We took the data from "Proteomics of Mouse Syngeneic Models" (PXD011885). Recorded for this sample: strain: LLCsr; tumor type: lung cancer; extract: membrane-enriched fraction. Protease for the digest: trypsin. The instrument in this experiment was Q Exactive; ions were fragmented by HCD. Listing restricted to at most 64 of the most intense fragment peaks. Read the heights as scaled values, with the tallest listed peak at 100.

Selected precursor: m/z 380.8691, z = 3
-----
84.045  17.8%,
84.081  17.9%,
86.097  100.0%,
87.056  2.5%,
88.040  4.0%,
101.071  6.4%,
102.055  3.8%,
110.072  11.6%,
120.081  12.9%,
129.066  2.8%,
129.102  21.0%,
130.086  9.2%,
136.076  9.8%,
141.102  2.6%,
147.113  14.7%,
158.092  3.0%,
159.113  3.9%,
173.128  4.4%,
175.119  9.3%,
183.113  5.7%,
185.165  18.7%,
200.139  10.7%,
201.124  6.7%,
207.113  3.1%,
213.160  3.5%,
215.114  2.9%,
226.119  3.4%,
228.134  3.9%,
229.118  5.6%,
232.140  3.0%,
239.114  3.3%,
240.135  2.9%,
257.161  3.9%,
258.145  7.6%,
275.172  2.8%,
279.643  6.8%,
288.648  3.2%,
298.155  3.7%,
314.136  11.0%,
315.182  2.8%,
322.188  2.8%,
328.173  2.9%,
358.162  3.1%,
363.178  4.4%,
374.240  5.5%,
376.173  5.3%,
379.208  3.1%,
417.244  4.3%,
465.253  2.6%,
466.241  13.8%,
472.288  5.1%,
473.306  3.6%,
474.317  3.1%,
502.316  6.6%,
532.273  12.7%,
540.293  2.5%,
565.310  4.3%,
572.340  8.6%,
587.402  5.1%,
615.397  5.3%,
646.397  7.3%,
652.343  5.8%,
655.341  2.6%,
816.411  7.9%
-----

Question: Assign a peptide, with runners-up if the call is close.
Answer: HTHLSVSFGR
P(correct): 0.99

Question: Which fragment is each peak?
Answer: Imm-L/I 86.097; Imm-H 110.072; Imm-F 120.081; y1-NH3 158.092; y1 175.119; y2-NH3 215.114; y2 232.140; b2 239.114; b5-H2O²⁺ 279.643; b5²⁺ 288.648; b3-H2O 358.162; b3 376.173; y3 379.208; y4 466.241; y5 565.310; y6 652.343

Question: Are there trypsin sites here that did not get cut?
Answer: It has none.

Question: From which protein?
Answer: Immunoglobulin superfamily member 8 (Igsf8, Q8R366), residues 193 to 202.

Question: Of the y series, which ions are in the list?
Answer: y1, y2, y3, y4, y5 and y6.

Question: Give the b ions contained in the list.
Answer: b2, b3 and b5.